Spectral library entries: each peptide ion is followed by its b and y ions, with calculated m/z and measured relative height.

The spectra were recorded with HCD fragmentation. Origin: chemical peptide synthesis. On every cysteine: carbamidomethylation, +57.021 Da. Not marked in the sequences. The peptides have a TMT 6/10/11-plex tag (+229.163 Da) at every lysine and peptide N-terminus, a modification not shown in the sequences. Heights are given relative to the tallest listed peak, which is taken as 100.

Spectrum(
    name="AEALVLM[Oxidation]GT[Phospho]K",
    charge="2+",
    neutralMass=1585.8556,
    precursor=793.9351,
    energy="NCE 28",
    ms2={713.440: (100, "b5"), 376.276: (31, "y1"), 614.371: (15, "b4"), 430.250: (11, "b2"), 501.287: (10, "b3"), 826.524: (10, "b6"), 301.207: (7, "b1"), 874.431: (3, "y5"), 973.559: (3, "b7"), 1030.580: (2, "b8")}
)

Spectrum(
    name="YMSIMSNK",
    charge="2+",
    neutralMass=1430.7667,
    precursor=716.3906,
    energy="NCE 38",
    ms2={376.276: (100, "y1"), 393.234: (98, "b1"), 611.306: (87, "b3"), 708.391: (67, "y4"), 577.351: (64, "y3"), 524.274: (59, "b2"), 724.390: (55, "b4"), 908.507: (38, "y6"), 855.431: (37, "b5"), 1039.548: (34, "y7"), 490.319: (30, "y2"), 821.475: (20, "y5"), 942.463: (15, "b6"), 1056.506: (11, "b7")}
)

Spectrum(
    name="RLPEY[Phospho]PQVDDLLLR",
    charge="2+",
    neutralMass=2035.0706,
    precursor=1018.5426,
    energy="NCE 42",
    ms2={386.271: (100, "b1"), 514.371: (99, "y4"), 175.119: (98, "y1"), 629.398: (54, "y5"), 761.861: (44, "b10^2+"), 725.451: (30, "b4"), 499.355: (22, "b2"), 1068.605: (20, "y9"), 288.203: (16, "y2"), 401.287: (15, "y3"), 597.299: (15, "b7^2+"), 704.347: (13, "b9^2+"), 646.834: (8, "b8^2+"), 1537.730: (8, "y12"), 843.493: (7, "y7"), 1407.687: (7, "b9"), 744.425: (6, "y6")}
)

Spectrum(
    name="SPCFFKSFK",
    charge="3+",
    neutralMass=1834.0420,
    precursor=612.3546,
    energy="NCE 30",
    ms2={759.931: (100, "y8^2+"), 317.202: (44, "b1"), 610.376: (14, "y3"), 376.276: (8, "y1"), 557.855: (8, "y5^2+"), 656.860: (7, "b7^2+"), 484.321: (6, "y4^2+"), 523.344: (6, "y2"), 631.389: (6, "y6^2+"), 711.404: (5, "y7^2+"), 721.354: (4, "b4"), 730.394: (4, "b8^2+"), 574.286: (3, "b3"), 868.422: (2, "b5"), 967.634: (2, "y4"), 1114.703: (1, "y5")}
)

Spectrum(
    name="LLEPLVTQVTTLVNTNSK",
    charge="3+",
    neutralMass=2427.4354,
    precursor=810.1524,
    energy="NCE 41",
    ms2={795.518: (100, "b5"), 585.381: (94, "b3"), 894.586: (55, "b6"), 376.276: (45, "y1"), 792.441: (37, "y5"), 891.510: (27, "y6"), 577.351: (20, "y3"), 678.398: (20, "y4"), 456.338: (19, "b2"), 463.308: (19, "y2"), 343.254: (18, "b1"), 682.434: (18, "b4"), 995.634: (17, "b7"), 1123.692: (13, "b8"), 1004.594: (10, "y7"), 1105.641: (9, "y8"), 1206.689: (8, "y9")}
)